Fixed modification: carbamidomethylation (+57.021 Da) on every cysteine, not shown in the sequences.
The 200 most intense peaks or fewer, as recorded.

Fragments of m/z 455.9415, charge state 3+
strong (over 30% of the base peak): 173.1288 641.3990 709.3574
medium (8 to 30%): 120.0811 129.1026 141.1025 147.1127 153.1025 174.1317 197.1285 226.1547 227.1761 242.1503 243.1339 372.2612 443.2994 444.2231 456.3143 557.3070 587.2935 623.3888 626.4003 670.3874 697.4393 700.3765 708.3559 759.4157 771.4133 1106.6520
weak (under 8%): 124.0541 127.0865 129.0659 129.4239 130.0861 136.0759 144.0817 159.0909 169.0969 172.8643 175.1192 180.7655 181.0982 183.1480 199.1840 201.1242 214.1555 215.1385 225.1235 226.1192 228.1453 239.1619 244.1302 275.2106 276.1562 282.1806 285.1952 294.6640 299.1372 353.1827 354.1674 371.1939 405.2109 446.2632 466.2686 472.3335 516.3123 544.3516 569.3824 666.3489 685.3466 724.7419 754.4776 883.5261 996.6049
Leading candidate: GAIQLEIPTAPKK
How sure: 0.99
Next best: none found
Modified residues: none; Formula: C62H108N16O18; Monoisotopic mass: 1364.8028 Da; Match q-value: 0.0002; Residues the ladder does not order: G1-A2
Fragment annotation: 641.3990 = y6, 242.1503 = b3, 372.2612 = y3, 129.1026 = y1-H2O, 1106.6520 = y10-H2O, 623.3888 = y6-H2O, 147.1127 = y1, 443.2994 = y4, 371.1939 = int. QLE, 544.3516 = y5, 754.4776 = y7, 466.2686 = b5-NH3, 353.1827 = b4-NH3, 996.6049 = y9, 275.2106 = y2, 214.1555 = a3, 129.0659 = b2, 883.5261 = y8, 130.0861 = y1-NH3

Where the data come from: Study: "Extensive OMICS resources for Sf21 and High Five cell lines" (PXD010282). Organisms in this study: Spodoptera frugiperda and Trichoplusia ni. Recorded for this sample: strain: High Five; material: cells; extract: tryptic peptides, high pH reversed-phase prefractionated; method: MaxQuant Andromeda peak list, HCD FTMS. enzyme=trypsin. Where isotope peaks gave a fragment's charge, it was converted to its singly charged m/z.